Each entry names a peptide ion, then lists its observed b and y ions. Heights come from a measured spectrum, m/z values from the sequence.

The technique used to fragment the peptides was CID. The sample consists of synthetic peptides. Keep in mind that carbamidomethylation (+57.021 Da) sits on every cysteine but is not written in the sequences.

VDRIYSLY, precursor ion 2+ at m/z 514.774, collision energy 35
182.081	37	y1+
295.165	10	y2+
371.204	3	b3+
382.197	10	y3+
424.237	16	b7++
484.288	8	b4+
545.261	4	y4+
647.351	28	b5+
658.345	2	y5+
734.383	15	b6+
814.446	2	y6+
847.467	100	b7+

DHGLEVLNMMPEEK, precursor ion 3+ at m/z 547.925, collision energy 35
251.629	6	y4++
253.093	2	b2+
276.155	2	y2+
310.115	1	b3+
317.149	6	y5++
326.158	7	b6++
382.669	47	y6++
405.198	2	y3+
423.199	2	b4+
439.691	71	y7++
496.233	15	y8++
502.251	100	y4+
505.242	46	b9++
552.241	1	b5+
570.762	19	b10++
619.289	3	b11++
633.291	64	y5+
651.310	40	b6+
666.831	2	y11++
683.810	5	b12++
695.341	2	y12++
748.331	13	b13++
763.871	2	y13++
764.332	58	y6+
878.375	54	y7+
1009.477	13	b9+
1140.518	1	b10+

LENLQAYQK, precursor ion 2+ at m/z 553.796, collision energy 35
243.134	34	b2+
275.171	6	y2+
357.177	24	b3+
375.711	1	y6++
432.732	9	y7++
438.235	25	y3+
470.261	18	b4+
497.254	6	y8++
509.272	49	y4+
598.320	12	b5+
637.330	52	y5+
669.357	11	b6+
750.414	22	y6+
832.420	7	b7+
864.457	100	y7+
960.479	12	b8+
993.500	5	y8+

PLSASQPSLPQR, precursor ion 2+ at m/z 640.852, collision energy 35
211.144	6	b2+
298.176	5	b3+
303.178	1	y2+
349.203	3	y6++
369.213	6	b4+
400.230	37	y3+
413.233	2	y7++
456.245	8	b5+
456.749	3	y8++
492.267	2	y9++
513.314	7	y4+
535.783	5	y10++
584.304	40	b6+
592.325	7	y11++
600.346	6	y5+
681.357	3	b7+
697.399	100	y6+
768.389	9	b8+
825.458	18	y7+
881.473	18	b9+
912.490	24	y8+
983.527	9	y9+
1070.559	30	y10+
1106.584	4	b11+
1183.643	1	y11+

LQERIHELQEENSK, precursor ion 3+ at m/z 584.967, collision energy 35
234.145	4	y2+
242.150	10	b2+
348.188	8	y3+
367.669	2	y6++
371.193	5	b3+
389.222	32	b6++
424.211	4	y7++
453.743	100	b7++
477.230	14	y4+
488.733	2	y8++
510.285	35	b8++
527.294	7	b4+
557.262	10	y9++
574.315	39	b9++
606.273	28	y5+
613.804	3	y10++
638.836	24	b10++
640.378	15	b5+
691.855	18	y11++
703.357	21	b11++
734.332	36	y6+
756.376	82	y12++
760.379	18	b12++
777.437	28	b6+
803.895	10	b13++
820.405	26	y13++
847.416	39	y7+
906.479	11	b7+
976.458	21	y8+
1019.563	7	b8+
1147.622	2	b9+

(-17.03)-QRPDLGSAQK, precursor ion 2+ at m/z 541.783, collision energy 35
268.140	34	b2+
275.171	5	y2+
346.208	8	y3+
369.182	3	b7++
404.701	3	b8++
408.217	15	y8++
433.241	6	y4+
480.220	100	b4+
490.262	17	y5+
593.304	16	b5+
603.346	83	y6+
650.326	16	b6+
718.373	2	y7+
737.358	28	b7+
808.395	55	b8+
815.426	49	y8+
936.453	75	b9+

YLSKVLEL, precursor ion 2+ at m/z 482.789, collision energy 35
261.145	5	y2+
277.155	34	b2+
364.187	2	b3+
374.229	2	y3+
417.242	14	b7++
492.282	1	b4+
591.350	3	b5+
601.392	3	y5+
688.424	100	y6+
704.434	15	b6+
801.508	3	y7+
833.477	24	b7+

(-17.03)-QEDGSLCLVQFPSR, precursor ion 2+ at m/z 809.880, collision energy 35
262.151	2	y2+
356.109	2	b3+
359.204	47	y3+
413.130	3	b4+
423.745	2	y7++
500.162	5	b5+
503.761	1	y8++
506.272	88	y4+
560.303	2	y9++
603.819	2	y10++
613.246	8	b6+
632.329	4	y11++
634.331	86	y5+
689.843	7	y12++
733.399	31	y6+
754.364	5	y13++
773.277	22	b7+
846.483	19	y7+
886.361	24	b8+
985.430	100	b9+
1006.514	29	y8+
1113.488	15	b10+
1119.598	9	y9+
1206.630	1	y10+
1260.557	56	b11+
1263.651	1	y11+
1357.609	2	b12+
1444.641	3	b13+

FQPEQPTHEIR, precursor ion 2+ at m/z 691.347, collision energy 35
276.134	5	b2+
288.203	3	y2+
440.735	1	y7++
554.305	100	y4+
630.288	2	b5+
752.405	14	y6+
880.464	5	y7+
1094.490	2	b9+
1106.559	33	y9+

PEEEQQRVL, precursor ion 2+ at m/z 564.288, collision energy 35
227.103	28	b2+
231.170	4	y2+
356.145	19	b3+
387.271	23	y3+
449.207	86	b7++
451.241	1	y7++
485.188	61	b4+
498.741	100	b8++
515.330	25	y4+
613.246	8	b5+
643.389	28	y5+
741.305	5	b6+
772.431	26	y6+
897.406	8	b7+
901.474	61	y7+
996.474	2	b8+
1030.516	13	y8+

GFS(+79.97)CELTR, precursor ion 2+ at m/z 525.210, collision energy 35
175.119	54	y1+
205.097	40	b2+
259.650	4	y4++
276.167	78	y2+
339.666	9	y5++
372.096	41	b3+
389.251	69	y3+
423.165	16	y6++
496.699	48	y7++
518.293	89	y4+
532.126	4	b4+
661.169	22	b5+
678.324	86	y5+
774.253	16	b6+
845.322	100	y6+
875.300	33	b7+

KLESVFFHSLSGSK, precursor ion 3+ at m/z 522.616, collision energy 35
242.186	2	b2+
291.166	2	y3+
358.190	18	y7++
371.229	2	b3+
378.198	5	y4+
431.725	7	y8++
491.282	8	y5+
494.766	10	b8++
505.259	12	y9++
538.282	6	b9++
554.793	2	y10++
557.329	4	b5+
578.314	40	y6+
594.824	2	b10++
598.309	21	y11++
638.340	2	b11++
662.830	54	y12++
666.851	2	b12++
704.398	10	b6+
710.367	22	b13++
715.373	18	y7+
719.372	100	y13++
851.466	11	b7+
862.442	8	y8+
1009.510	6	y9+

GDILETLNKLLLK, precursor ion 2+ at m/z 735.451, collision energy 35
260.197	30	y2+
286.140	27	b3+
373.281	35	y3+
399.224	16	b4+
421.297	2	y7++
471.821	5	y8++
486.365	73	y4+
492.772	7	b9++
528.266	23	b5+
536.342	8	y9++
549.314	7	b10++
592.884	57	y10++
605.856	9	b11++
614.460	7	y5+
629.314	18	b6+
649.426	54	y11++
662.398	5	b12++
706.940	81	y12++
728.503	61	y6+
742.398	16	b7+
841.587	46	y7+
856.441	3	b8+
942.635	96	y8+
984.536	38	b9+
1071.677	100	y9+
1097.620	30	b10+
1184.761	21	y10+
1210.704	66	b11+
1323.788	66	b12+